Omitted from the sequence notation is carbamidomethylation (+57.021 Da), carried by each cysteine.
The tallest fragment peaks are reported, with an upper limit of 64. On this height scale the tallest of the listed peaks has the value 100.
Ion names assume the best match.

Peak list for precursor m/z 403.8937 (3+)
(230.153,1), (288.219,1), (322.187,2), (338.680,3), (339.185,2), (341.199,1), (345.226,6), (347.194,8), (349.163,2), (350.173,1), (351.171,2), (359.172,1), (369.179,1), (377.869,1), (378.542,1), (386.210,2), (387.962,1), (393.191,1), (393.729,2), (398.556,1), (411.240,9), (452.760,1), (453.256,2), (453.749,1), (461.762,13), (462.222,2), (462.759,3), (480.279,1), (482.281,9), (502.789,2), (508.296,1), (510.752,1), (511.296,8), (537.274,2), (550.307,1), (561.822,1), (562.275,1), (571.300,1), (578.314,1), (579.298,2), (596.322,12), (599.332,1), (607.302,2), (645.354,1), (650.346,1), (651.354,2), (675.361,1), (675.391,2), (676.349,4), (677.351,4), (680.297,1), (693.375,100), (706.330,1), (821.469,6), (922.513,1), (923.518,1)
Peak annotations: 345.23 (y3 +IGR), 482.28 (y4 +H), 596.32 (y5 +N), 693.38 (y6 +P), 347.19 (y6++), 821.47 (y7 +K), 411.24 (y7++), 922.51 (y8 +T), 461.76 (y8++), 511.30 (y9++ +V), 341.20 (y9+++), 561.82 (y10++ +T), 579.30 (y5-NH3), 676.35 (y6-NH3), 338.68 (y6-NH3++), 452.76 (y8-H2O++), 349.16 (int. PNH), 923.52 (y8 iso1)
Match: STVTKPNHIGR [confident, 99%]
Modified residues: none; Chemical formula: C51H88N18O16; Explained intensity: 76%; Observed mass: 1208.659 Da; Order not shown by the fragments: I9-R11

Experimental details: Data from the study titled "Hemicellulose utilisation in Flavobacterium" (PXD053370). The sample originates from Flavobacterium sp. F52. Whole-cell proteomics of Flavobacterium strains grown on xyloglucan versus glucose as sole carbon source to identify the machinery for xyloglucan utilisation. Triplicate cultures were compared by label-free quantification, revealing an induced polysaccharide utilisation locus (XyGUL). Conditions of this sample: strain: DSM2064 (UW101); material: whole cells; medium: minimal A medium with glucose. Digested with trypsin. Note that the instrument was Orbitrap Fusion.